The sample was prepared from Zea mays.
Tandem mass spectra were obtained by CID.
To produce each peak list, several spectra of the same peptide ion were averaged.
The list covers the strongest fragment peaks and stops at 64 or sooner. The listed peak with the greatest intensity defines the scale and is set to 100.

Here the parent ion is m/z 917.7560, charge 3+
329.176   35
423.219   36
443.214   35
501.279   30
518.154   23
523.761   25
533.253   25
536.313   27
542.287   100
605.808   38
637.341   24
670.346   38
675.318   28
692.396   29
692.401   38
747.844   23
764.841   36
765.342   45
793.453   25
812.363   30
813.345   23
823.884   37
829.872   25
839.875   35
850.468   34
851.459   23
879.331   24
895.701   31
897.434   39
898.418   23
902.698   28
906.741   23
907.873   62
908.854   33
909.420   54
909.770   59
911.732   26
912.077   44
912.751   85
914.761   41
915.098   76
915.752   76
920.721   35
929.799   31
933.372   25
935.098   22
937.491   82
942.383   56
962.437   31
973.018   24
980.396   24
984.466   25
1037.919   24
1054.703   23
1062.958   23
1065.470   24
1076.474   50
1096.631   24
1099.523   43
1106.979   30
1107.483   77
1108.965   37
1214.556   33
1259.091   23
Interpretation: GTAVNVQC[Carbamidomethyl]M[Oxidation]VFGN[Deamidated]M[Oxidation]GNTSGTGVLFTR [65%]; else GTAVNVQC[Carbamidomethyl]M[Oxidation]VFGNM[Oxidation]GN[Deamidated]TSGTGVLFTR [25%]
These differ only in where the modification sits.
Fragment assignments for the first candidate:
329.176,b4+
423.219,y3+
443.214,b5+
536.313,y4+
542.287,b6+
670.346,b7+
692.401,y6+
764.841,y15++
765.342,y15++ 13C
793.453,y7+
812.363,b8-H2O+
813.345,b8-NH3+
829.872,y16-NH3++
850.468,y8+
851.459,y8+ 13C
911.732,prec-H2O+++
912.077,prec-NH3+++
937.491,y9+
1076.474,b10+